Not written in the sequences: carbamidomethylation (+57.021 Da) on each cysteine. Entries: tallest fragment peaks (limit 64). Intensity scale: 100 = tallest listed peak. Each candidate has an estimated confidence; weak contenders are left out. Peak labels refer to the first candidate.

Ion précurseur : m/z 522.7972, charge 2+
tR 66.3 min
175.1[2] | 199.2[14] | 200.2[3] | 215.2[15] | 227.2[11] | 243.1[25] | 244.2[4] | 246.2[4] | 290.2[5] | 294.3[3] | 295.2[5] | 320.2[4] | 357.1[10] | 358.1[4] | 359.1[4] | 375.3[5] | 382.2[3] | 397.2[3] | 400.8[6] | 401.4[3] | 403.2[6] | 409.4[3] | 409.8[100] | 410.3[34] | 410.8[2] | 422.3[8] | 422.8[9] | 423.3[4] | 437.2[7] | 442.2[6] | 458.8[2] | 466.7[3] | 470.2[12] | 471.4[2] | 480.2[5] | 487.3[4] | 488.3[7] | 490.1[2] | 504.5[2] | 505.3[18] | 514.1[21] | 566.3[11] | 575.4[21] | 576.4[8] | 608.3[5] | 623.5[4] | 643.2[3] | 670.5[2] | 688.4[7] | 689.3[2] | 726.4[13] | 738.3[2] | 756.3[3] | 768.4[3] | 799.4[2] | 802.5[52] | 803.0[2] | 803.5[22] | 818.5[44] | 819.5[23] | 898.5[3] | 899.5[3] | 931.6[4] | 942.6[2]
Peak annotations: 215.2 (a2); 243.1 (b2); 246.2 (y2); 357.1 (b3); 375.3 (y3); 442.2 (a4); 470.2 (b4); 471.4 (b4 13C); 488.3 (y4); 514.1 (prec-H2O++); 575.4 (y5); 576.4 (y5 13C); 688.4 (y6); 689.3 (y6 13C); 799.4 (b7); 802.5 (y7); 898.5 (b8); 931.6 (y8)
Call: LENISLEVK
Probability correct: 99%
Bond coverage: 8 of 8 | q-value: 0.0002 | Organism: Prymnesium parvum | Measured neutral mass: 1043.580 Da

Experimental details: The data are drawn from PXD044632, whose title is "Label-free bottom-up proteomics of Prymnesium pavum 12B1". In terms of species, the sample is from Prymnesium parvum. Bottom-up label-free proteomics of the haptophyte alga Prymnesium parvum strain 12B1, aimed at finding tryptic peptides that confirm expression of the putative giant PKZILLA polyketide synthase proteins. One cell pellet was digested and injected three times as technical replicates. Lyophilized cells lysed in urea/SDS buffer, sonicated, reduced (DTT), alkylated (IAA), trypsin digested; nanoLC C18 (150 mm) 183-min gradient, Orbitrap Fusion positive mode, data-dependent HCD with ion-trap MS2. Experimental condition: strain: 12B1; material: lyophilized cell pellet; extract: tryptic peptides (urea/SDS lysate). Protease for the digest: trypsin. These are CID spectra acquired on Orbitrap Fusion. Expect fragment mass errors of up to 0.5 m/z.